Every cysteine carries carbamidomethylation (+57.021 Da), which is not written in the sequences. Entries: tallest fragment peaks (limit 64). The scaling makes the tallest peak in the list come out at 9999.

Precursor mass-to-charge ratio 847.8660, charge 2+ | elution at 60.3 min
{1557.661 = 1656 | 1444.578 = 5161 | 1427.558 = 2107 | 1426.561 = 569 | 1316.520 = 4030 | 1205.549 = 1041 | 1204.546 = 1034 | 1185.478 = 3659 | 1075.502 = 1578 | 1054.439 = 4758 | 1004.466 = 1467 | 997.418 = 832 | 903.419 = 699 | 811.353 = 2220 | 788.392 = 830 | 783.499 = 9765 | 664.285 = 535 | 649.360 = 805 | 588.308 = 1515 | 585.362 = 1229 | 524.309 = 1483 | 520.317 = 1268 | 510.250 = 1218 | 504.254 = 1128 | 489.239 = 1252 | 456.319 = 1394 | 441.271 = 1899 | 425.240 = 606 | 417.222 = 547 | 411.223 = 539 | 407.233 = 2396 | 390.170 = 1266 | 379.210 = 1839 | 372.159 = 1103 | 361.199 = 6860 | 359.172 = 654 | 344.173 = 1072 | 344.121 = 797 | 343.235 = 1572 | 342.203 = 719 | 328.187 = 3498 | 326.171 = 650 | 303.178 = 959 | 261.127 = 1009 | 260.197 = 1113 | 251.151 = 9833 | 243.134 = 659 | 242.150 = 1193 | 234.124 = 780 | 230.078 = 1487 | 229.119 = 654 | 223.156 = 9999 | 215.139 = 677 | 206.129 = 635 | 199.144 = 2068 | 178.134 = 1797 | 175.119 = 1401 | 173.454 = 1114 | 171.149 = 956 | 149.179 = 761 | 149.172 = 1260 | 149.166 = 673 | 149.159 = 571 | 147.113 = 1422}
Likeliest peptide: HLQMMGGEFCGNASR
How sure: secure
Modifications: only the fixed ones; Precursor error: +3.0 ppm; Bonds covered: 10 of 14; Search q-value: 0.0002; From protein: Histidine racemase (hisR, D5RFM4); Location: 58-72; Taxon: Fusobacterium nucleatum; Observed mass: 1693.717 Da; Order not fixed by the main ion series: G7-E8, G11-S14
Fragment assignments:
- y(1), 175.119
- a(2), 223.156
- internal LQ, 242.150
- b(2), 251.151
- b(3)-H2O, 361.199
- b(3), 379.210
- y(5), 504.254
- b(4), 510.250
- y(6), 664.285
- y(7), 811.353
- y(9), 997.418
- y(10), 1054.439
- y(11), 1185.478
- y(12), 1316.520
- y(13)-H2O, 1426.561
- y(13)-NH3, 1427.558
- y(13), 1444.578
- y(14), 1557.661

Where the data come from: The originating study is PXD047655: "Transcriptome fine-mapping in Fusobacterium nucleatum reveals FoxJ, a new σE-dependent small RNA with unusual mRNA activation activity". The sample was taken from Fusobacterium nucleatum subsp. nucleatum ATCC 23726. Sample details: strain: ATCC 23726; material: cells; genome: NZ_CP028109.1. The digestion used trypsin. Spectra were acquired by HCD fragmentation; the instrument was Orbitrap Fusion.